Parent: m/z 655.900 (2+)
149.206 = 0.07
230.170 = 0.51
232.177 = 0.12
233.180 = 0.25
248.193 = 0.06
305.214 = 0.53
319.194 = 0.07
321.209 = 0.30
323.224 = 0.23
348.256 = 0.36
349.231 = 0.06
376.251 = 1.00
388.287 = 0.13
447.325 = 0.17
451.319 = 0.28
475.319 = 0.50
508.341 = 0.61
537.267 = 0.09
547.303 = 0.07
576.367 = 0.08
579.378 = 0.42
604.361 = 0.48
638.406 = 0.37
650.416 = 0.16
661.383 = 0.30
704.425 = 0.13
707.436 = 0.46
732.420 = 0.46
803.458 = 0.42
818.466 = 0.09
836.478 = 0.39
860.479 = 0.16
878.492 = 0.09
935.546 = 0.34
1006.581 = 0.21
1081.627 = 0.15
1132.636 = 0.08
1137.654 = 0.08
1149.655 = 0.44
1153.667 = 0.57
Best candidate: (tmtpro)-AVEGAAGK(tmtpro) (secure)
Modifications: a TMTpro tag on the N-terminus and a TMTpro tag on K8
Elemental formula: C45[13C]14H101N11[15N]4O17
Share of listed intensity explained: 65%
Backbone bonds with an ion: 7 of 7
Source protein: Peptidyl-prolyl cis-trans isomerase FKBP5 (Fkbp5, Q64378)
Taxon: Mus musculus
Precursor neutral mass: 1309.785 Da
Peak assignments:
305.214	whole tag
348.256	a1
376.251	b1
447.325	a2
451.319	y1
475.319	b2
508.341	y2
576.367	a3
579.378	y3
604.361	b3
650.416	y4
661.383	b4
704.425	a5
707.436	y5
732.420	b5
803.458	b6
818.466	y6-H2O
836.478	y6
860.479	b7
935.546	y7

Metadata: Sample: Mus musculus. Sample conditions: strain: C57BL/6J; genotype: wild type; mixed in run: ages 6, 15, 24 and 30 months. Protein digestion was performed with trypsin. The measurements were made on Orbitrap Fusion Lumos.